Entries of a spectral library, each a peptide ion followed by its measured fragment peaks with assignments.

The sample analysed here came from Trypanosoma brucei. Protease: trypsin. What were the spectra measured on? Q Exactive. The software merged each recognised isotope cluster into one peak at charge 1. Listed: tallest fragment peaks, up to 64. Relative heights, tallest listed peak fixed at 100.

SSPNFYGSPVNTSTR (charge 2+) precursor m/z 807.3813
1192.613[100%]
918.465[82%] (y9)
1081.521[64%] (y10)
774.409[44%] (y7)
136.076[42%] (imm Y)
212.103[36%]
1012.522[35%]
447.264[31%]
1439.687[27%] (y13)
446.262[26%]
1228.600[26%] (y11)
1518.819[26%]
187.144[24%]
244.166[23%]
129.103[21%]
215.139[21%]
359.171[21%] (int. PNF)
181.097[18%]
861.449[13%] (y8)
115.087[13%]
1275.645[13%]
1293.656[12%]
175.119[12%] (y1)
1094.516[12%]
1507.784[11%]
1324.703[11%]
110.072[9%]
428.252[8%]
1293.636[8%]
652.340[8%]
120.081[8%] (imm F)
147.113[8%]
214.119[7%]
709.630[7%]
862.439[7%]
185.092[7%]
186.124[7%]
560.348[6%]
693.971[6%]
477.215[6%]
184.108[5%]
213.087[5%]
1123.547[5%]
167.081[5%]
1007.483[5%]
126.055[5%]
361.183[5%]
533.236[5%] (b5)
226.155[5%]
497.204[4%]
247.144[4%]
711.368[4%]
476.214[4%]
780.512[4%]
1342.620[4%] (y12)
282.144[4%]
578.291[3%] (y5)
140.071[3%]
203.103[3%]
101.071[3%]
201.123[3%]
494.239[3%]
886.420[3%]
548.284[3%]
Match confidence: very high

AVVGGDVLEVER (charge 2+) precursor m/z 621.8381
973.497[100%] (y9)
1072.564[46%] (y10)
143.118[44%] (a2)
171.113[43%] (b2)
645.358[26%] (y5)
916.475[22%] (y8)
744.425[21%] (y6)
175.119[20%] (y1)
136.076[18%]
577.311[16%] (y11-H2O^2)
532.274[13%] (y4)
129.103[13%] (int. VG-CO)
120.081[11%]
329.146[10%] (int. VGGD)
859.456[10%] (y7)
312.157[7%]
330.167[7%]
403.231[7%] (y3)
242.150[6%]
171.149[6%]
159.077[6%]
1127.610[6%]
185.165[6%] (int. VL-CO)
143.082[6%]
157.098[5%] (int. VG)
1006.512[5%]
197.129[5%]
110.072[5%]
284.158[5%]
824.441[5%]
270.180[4%] (b3)
159.092[4%]
401.206[4%]
102.056[4%] (imm E)
383.193[4%]
274.103[4%]
147.113[4%]
1002.505[4%]
1121.544[4%]
115.087[4%]
1030.555[4%]
820.435[4%]
225.160[4%]
613.822[3%]
888.440[3%]
719.389[3%]
214.120[3%] (int. VGG)
213.160[3%] (int. VL)
101.072[3%]
472.243[3%]
185.129[3%]
480.259[3%]
217.082[3%]
775.394[3%]
400.221[3%]
214.155[3%]
216.098[3%]
171.077[3%]
761.367[3%]
289.159[3%]
187.072[2%]
904.430[2%]
150.059[2%]
304.161[2%] (y2)
Match confidence: very high

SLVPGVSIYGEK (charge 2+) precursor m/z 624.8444
949.500[100%] (y9)
201.124[47%] (b2)
173.129[35%] (a2)
852.448[15%] (y8)
696.356[13%] (y6)
185.165[12%] (int. LV-CO)
159.092[12%]
136.076[11%] (imm Y)
133.086[10%]
496.241[9%] (y4)
155.082[9%] (int. PG)
120.081[8%]
113.060[8%]
129.103[7%] (y1-H2O)
447.256[6%]
676.316[6%]
862.390[5%]
358.208[5%]
254.150[5%] (int. VPG)
300.192[5%] (b3)
175.120[5%]
229.155[5%]
147.113[5%] (y1)
185.129[4%]
274.120[4%]
246.124[4%]
213.160[4%] (int. LV)
131.071[4%]
803.394[4%]
102.056[4%] (imm E)
333.178[4%] (y3)
617.332[3%] (int. PGVSIY)
795.415[3%] (y7)
132.081[3%]
171.092[3%]
571.322[3%]
341.182[3%] (int. PGVS)
646.348[3%]
820.448[3%]
187.144[3%]
315.129[3%]
199.071[3%]
130.066[3%]
609.322[3%] (y5)
157.134[3%]
130.087[3%] (y1-NH3)
202.083[3%]
183.150[2%]
454.263[2%] (b5)
343.208[2%]
819.432[2%]
593.342[2%]
297.120[2%]
1063.588[2%]
1092.505[2%]
226.156[2%]
256.167[2%]
177.113[2%]
101.072[2%]
814.424[2%]
157.086[2%]
1105.471[2%]
456.230[2%]
442.279[2%]
Match confidence: very high

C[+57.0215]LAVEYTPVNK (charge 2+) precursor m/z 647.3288
246.128[100%] (a2)
345.160[79%] (b3)
457.278[76%] (y4)
274.121[71%] (b2)
129.103[46%] (y1-H2O)
806.401[45%]
1020.538[42%] (y9)
991.483[38%]
940.523[34%]
136.076[33%] (imm Y)
850.431[33%] (y7)
175.119[25%]
949.499[24%] (y8)
261.156[20%] (y2)
110.072[16%]
133.043[16%] (a1)
120.081[14%]
171.113[12%] (int. AV)
147.113[12%] (y1)
711.347[12%]
563.282[12%]
558.328[12%] (y5)
302.113[11%]
244.166[11%]
1015.498[11%] (b9-H2O)
721.390[11%] (y6)
101.072[11%]
311.172[9%] (int. PVN)
183.113[9%]
143.118[9%] (int. AV-CO)
130.087[9%] (y1-NH3)
952.492[9%]
159.092[9%]
470.765[8%]
155.118[8%]
229.100[8%]
444.223[8%] (b4)
574.334[8%]
169.134[8%] (int. PV-CO)
242.150[8%]
1256.660[8%]
130.066[8%]
226.119[7%]
662.352[7%]
143.046[7%]
801.452[7%]
245.162[7%]
1294.644[7%]
749.386[6%]
440.252[6%] (y4-NH3)
256.109[6%] (b2-H2O)
347.203[6%]
102.055[6%] (imm E)
244.129[6%] (y2-NH3)
187.145[6%]
201.124[6%]
197.129[6%] (int. PV)
213.087[6%]
495.722[5%]
161.038[5%]
199.181[5%]
186.087[5%]
840.436[5%]
132.080[5%]
Match confidence: very high